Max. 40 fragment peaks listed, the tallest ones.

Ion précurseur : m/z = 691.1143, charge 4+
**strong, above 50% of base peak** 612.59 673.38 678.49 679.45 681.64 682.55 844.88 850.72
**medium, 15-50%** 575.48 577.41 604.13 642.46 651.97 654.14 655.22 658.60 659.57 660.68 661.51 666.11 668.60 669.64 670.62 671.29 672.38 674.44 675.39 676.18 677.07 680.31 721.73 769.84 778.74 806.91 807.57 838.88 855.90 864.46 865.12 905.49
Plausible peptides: {"LVILHEEAEDGNAM[Oxidation]PDLARPVQTVK": 0.90}
Formula: C119H197N33O40S
Calculated mass: 2760.4116 Da
Precursor error: +6.0 ppm
Share of listed intensity explained: 17%
Bonds covered: 7 of 24
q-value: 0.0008
Measured neutral mass: 2760.428 Da
Order not shown by the fragments: L1-V2, I3-A8, A13-R19, P20-K25
Peak identities:
* 671.29 = y6
* 721.73 = y13(2+)
* 778.74 = y14(2+)
* 864.46 = y16(2+)
* 850.72 = y23(3+)
* 905.49 = b8
* 575.48 = b10(2+)

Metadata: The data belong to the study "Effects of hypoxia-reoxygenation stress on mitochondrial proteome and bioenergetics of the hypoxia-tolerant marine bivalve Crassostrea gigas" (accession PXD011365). Organism: Magallana gigas. Sample conditions: material: gill mitochondria. Peptides were produced with trypsin as the protease. Fragmentation = CID. The fragment scans are low resolution (about ±0.5 m/z).